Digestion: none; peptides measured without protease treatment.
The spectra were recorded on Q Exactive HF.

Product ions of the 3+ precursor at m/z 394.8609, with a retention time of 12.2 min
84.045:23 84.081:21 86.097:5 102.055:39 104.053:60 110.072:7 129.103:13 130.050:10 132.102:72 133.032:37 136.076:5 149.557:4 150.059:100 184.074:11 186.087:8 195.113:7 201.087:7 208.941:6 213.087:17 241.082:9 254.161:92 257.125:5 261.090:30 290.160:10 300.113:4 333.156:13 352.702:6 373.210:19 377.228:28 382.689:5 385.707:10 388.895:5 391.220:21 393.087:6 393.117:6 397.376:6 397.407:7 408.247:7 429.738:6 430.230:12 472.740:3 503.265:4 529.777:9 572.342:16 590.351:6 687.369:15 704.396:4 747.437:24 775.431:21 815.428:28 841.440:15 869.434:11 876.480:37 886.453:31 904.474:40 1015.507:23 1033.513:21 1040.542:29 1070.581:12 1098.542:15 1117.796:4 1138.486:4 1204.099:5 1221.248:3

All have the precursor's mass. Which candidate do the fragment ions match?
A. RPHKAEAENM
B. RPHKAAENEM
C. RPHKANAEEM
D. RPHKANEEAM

The peptide is RPHKANAEEM (C). The matched b and y ions number 5 for A, 6 for B, 9 for C and 7 for D.

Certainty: secure, 99%
Peak annotations: 150.059 y1 | 254.161 b2 | 104.053 imm. M | 904.474 b8 | 102.055 imm. E | 876.480 a8 | 261.090 y2-18 | 747.437 a7 | 84.045 imm. E-18 | 1015.507 b9-18 | 775.431 b7 | 84.081 imm. K-17 | 1033.513 b9 | 391.220 b3 | 373.210 b3-18 | 572.342 b5-18 | 687.369 b6-17 | 186.087 internal AN | 201.087 internal AE | 110.072 imm. H | 352.702 b6^2 | 590.351 b5 | 257.125 internal ANA | 704.396 b6